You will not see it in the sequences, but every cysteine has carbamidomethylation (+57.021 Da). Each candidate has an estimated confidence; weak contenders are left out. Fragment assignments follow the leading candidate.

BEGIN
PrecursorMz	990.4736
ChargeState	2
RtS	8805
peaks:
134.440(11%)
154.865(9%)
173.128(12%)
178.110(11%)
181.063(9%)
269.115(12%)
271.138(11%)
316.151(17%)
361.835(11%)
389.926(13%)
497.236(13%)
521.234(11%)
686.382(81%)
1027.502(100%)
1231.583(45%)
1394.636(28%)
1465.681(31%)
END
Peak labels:
m/z 686.382: y6
m/z 1027.502: y9
m/z 1231.583: y11
m/z 1394.636: y12
m/z 1465.681: y13
m/z 316.151: b3
m/z 497.236: b6-H2O
m/z 173.128: a2
m/z 271.138: AGAA internal
Peptide matches:
  SIDAGAAYGFPEDPETIAR (probable)
PTMs: none
Error: +2.7 ppm
Matched intensity: 79%
Bond coverage: 6 of 18
Taxon: Physcomitrium patens
Precursor neutral mass: 1978.933 Da
Residues whose order the peaks leave open: S1-D3, A4-A6, G9-F10, P11-D13, P14-R19

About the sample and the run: Sample: Physcomitrium patens. The study asks how loss of the plastid/mitochondrial glutathione reductase GR1 affects the moss proteome and redox balance. Wild-type background (redox sensor line) and gr1 knockout protonema were metabolically labelled with 15N and mixed, under low light or after 1 h of high light, with one label swap per light condition. The enzyme used for digestion was trypsin. The instrument was Q Exactive, and the fragmentation method was HCD.